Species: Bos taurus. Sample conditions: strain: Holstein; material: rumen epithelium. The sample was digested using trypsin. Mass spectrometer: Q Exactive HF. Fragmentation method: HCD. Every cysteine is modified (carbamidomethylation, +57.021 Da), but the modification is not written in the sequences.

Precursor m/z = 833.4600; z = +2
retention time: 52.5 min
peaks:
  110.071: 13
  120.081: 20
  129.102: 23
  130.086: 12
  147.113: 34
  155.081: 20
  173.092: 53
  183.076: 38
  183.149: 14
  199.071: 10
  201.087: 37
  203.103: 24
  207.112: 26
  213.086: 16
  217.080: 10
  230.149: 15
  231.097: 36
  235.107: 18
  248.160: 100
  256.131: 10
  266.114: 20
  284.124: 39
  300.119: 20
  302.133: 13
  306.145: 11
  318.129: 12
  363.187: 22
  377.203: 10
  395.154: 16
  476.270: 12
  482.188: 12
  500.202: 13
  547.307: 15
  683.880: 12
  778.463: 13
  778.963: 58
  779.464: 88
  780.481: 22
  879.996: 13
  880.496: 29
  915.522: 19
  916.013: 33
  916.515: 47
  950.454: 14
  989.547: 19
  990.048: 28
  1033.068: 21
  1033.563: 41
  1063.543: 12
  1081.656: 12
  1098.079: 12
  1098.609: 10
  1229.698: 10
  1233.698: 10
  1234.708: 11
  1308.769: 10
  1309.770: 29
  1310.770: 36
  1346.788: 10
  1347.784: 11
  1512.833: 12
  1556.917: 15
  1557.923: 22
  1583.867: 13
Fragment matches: {"147.11": "y1", "377.20": "y3", "1229.70": "y11", "683.88": "y12^2", "950.45": "b9", "1063.54": "b10", "129.10": "y1-H2O", "130.09": "y1-NH3", "110.07": "Imm-H"}
What it could be:
  GELHDDIAVILLTEK	fair, 80%
  GELHDDIAVILLETK	speculative, 5%
Observed mass: 1664.905 Da